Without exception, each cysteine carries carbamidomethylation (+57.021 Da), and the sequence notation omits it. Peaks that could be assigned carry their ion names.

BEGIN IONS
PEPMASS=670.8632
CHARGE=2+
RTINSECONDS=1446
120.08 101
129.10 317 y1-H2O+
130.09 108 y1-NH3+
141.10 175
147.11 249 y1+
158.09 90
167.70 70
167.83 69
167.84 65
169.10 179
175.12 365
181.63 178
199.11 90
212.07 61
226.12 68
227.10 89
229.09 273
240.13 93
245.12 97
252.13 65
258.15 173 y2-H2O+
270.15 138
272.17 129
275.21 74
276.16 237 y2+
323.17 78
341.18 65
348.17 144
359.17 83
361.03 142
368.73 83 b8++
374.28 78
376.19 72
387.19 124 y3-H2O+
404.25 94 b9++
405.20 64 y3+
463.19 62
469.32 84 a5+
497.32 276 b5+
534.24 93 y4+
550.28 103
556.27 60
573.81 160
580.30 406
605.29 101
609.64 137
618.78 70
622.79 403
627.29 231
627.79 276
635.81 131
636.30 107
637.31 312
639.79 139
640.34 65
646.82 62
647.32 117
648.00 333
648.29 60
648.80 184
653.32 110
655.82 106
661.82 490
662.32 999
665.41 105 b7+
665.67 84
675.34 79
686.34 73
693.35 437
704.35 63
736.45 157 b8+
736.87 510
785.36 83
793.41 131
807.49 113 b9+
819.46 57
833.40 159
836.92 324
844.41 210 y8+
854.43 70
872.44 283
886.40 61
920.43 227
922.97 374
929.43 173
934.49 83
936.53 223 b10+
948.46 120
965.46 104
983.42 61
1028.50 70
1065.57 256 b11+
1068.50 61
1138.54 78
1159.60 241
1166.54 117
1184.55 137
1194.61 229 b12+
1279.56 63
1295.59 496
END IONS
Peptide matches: {"RAVAVPAAAEEEK": 0.99}
Modifications: none | Formula: C57H97N17O20 | Mass error: +1.7 ppm | Share of listed intensity explained: 20% | Cleavages seen: 7 of 12 | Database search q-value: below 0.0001 | Source protein: Large neutral amino acids transporter small subunit 1 isoform X1 (Slc7a5, A0A8C2MQ76) | Protein's organism: Cricetulus griseus | Precursor neutral mass: 1339.712 Da
Further peaks fit a co-eluting peptide: APTASLSPEPQDSKDDVKK (3+, m/z 671.68): 169.10 b2+ | 270.15 b3+ | 275.21 y2+ | 341.18 b4+ | 374.28 y3+ | 819.46 y7+ | 854.43 b9+ | 934.49 y8+ | 1159.60 y10+

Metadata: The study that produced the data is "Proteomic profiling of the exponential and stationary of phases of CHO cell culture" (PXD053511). The sample comes from Cricetulus griseus. Cleaved with trypsin. Data were collected with HCD fragmentation on Orbitrap Eclipse.